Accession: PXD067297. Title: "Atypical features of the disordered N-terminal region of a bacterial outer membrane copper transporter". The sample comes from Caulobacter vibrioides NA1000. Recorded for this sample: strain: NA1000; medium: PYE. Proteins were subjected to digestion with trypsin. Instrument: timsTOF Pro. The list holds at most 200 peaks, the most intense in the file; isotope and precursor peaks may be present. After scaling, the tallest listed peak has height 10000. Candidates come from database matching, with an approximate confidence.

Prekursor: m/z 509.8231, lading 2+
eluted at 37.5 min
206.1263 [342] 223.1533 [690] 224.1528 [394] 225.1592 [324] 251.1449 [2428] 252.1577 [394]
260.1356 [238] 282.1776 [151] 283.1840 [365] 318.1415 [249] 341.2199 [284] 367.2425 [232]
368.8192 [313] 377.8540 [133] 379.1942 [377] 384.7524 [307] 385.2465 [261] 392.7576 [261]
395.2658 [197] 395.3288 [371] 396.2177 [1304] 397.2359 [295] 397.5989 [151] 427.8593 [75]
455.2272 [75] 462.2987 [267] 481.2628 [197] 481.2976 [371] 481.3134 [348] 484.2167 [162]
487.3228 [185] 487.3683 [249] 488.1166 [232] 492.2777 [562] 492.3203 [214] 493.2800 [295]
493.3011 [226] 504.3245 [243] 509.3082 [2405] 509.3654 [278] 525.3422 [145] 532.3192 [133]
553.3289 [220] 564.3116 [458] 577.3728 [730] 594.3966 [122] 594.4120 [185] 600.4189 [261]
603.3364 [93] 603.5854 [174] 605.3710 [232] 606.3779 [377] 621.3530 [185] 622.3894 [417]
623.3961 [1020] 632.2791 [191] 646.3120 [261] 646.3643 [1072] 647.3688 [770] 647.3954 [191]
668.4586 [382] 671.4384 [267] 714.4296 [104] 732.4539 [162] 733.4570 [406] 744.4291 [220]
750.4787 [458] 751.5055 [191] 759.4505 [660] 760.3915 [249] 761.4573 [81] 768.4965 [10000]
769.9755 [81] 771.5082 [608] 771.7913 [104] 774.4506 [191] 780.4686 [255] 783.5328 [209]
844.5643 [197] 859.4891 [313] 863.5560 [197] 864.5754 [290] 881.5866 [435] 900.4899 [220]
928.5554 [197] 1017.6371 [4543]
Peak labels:
  768.4965 y7
  251.1449 b2
  509.3082 int. PALNL
  646.3643 b6
  647.3688 b6 iso1
  223.1533 a2
  759.4505 b7
  881.5866 y8
  622.3894 int. PALNLL
  384.7524 y7(2+)
  341.2199 int. LNL
  671.4384 y6
  504.3245 a5
  395.2658 int. LPAL
  487.3228 y4
  532.3192 b5
Peptide: HLPALNLLK, firm
Modified residues: none
Error: -1.8 ppm
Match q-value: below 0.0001
Protein's organism: Caulobacter vibrioides
Termini: one end was not made by the enzyme
Order not fixed by the main ion series: A4-L5, L8-K9